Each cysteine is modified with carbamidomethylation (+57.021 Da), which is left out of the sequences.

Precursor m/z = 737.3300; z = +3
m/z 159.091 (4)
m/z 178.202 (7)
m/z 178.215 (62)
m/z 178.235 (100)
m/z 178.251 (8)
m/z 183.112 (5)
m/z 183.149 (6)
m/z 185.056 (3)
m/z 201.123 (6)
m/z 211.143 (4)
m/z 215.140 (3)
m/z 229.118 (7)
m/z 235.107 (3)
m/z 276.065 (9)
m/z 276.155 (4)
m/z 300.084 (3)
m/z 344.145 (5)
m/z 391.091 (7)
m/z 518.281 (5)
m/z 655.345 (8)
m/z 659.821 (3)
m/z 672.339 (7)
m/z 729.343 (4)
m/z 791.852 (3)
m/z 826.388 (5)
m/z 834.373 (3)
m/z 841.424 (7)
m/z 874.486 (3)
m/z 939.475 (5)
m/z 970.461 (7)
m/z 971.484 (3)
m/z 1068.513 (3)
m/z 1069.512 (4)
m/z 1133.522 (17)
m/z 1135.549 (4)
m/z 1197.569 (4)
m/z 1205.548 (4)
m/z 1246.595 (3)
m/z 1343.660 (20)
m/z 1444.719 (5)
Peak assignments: imm. W 159.09, a2 201.12, b2 229.12, y2 276.16, b3 344.15, int DDC 391.09, y4 518.28, y5 655.35, y10²⁺ 672.34, int PIYEWH 826.39, y6 841.42, y7 970.46, y8 1133.52, y9 1246.60, y10 1343.66, y11 1444.72
Putative peptide: LDDCDFTPIYEWHLEEK
Assignment confidence: high
PTMs: only the fixed ones | Elemental formula: C100H140N22O33S | Calculated monoisotopic mass: 2208.9674 Da | Bond coverage: 11 of 16 | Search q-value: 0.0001 | Observed mass: 2208.968 Da | Order taken from the database: L1-D2, C4-F6, L14-E15, E16-K17

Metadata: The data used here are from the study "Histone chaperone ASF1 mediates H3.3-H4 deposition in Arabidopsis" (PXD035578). The specimen is from Arabidopsis thaliana. The proteins had been digested by trypsin. Tandem mass spectra were obtained by HCD.